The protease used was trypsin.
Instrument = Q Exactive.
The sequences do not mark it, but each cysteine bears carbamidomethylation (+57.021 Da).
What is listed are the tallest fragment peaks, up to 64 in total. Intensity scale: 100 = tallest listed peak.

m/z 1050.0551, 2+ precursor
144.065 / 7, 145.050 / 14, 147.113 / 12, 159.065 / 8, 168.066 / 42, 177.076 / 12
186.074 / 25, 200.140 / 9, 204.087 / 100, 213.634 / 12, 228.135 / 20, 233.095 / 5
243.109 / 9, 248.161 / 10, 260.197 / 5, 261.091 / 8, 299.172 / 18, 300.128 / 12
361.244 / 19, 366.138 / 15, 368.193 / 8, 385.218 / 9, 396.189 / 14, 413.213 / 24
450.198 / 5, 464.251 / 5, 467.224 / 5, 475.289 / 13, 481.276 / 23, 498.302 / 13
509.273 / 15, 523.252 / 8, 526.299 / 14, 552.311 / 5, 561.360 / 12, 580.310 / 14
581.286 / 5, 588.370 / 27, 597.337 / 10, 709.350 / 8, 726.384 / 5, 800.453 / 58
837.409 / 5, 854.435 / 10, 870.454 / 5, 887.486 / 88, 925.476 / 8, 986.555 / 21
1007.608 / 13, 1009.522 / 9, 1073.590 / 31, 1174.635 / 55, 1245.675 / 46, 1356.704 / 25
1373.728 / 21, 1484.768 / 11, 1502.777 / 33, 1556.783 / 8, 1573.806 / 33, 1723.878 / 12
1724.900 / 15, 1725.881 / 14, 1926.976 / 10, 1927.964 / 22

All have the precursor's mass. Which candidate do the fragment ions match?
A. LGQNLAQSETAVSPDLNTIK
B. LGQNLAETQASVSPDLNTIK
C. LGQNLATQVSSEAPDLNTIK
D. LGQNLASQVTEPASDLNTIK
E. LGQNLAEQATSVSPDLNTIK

(E)
For the b and y ions, the match counts are 14 for A, 17 for B, 12 for C, 11 for D and 21 for E.

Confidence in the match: 99%
Identified fragments:
147.113: y1
200.140: int. NL-CO
228.135: int. NL
243.109: int. QN
260.197: y2
299.172: b3
300.128: int. GQN
361.244: y3
385.218: a4
396.189: b4-NH3
413.213: b4
475.289: y4
498.302: a5
509.273: b5-NH3
526.299: b5
580.310: b6-NH3
588.370: y5
597.337: b6
709.350: b7-NH3
726.384: b7
800.453: y7
837.409: b8-NH3
854.435: b8
870.454: y8-NH3
887.486: y8
925.476: b9
986.555: y9
1073.590: y10
1174.635: y11
1245.675: y12
1356.704: y13-NH3
1373.728: y13
1484.768: y14-H2O
1502.777: y14
1556.783: y15-NH3
1573.806: y15